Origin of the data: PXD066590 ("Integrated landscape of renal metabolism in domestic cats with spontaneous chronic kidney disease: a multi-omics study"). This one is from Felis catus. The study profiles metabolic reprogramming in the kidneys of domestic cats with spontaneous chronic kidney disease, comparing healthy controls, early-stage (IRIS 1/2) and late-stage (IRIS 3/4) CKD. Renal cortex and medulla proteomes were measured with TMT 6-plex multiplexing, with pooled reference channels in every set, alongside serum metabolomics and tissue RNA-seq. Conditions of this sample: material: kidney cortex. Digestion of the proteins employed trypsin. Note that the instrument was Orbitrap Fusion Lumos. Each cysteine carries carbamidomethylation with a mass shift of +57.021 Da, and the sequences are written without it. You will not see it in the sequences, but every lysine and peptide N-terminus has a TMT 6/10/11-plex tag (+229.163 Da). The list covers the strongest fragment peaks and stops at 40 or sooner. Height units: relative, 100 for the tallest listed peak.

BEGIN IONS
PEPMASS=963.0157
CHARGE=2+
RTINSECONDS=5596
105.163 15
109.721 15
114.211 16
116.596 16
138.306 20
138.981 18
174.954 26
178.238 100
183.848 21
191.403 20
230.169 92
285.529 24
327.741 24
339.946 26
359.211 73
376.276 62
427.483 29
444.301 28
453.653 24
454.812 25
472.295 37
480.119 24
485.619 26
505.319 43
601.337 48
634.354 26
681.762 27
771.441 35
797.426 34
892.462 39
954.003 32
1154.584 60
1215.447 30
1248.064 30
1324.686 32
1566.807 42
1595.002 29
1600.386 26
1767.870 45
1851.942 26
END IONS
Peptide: EIEGLTQQYEEK
Probability: 0.99
PTMs: only the fixed ones | Monoisotopic mass: 1924.0195 Da | Precursor mass error: -1.4 ppm | Matched intensity: 47% | Cleavages seen: 8 of 11 | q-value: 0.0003
Matched peaks: cleaved tag (230.169), b1 (359.211), y1 (376.276), a2 (444.301), b2 (472.295), y2 (505.319), b3 (601.337), y3 (634.354), b5 (771.441), y4 (797.426), p-H2O^2 (954.003), y7 (1154.584), y9 (1324.686), y11 (1566.807)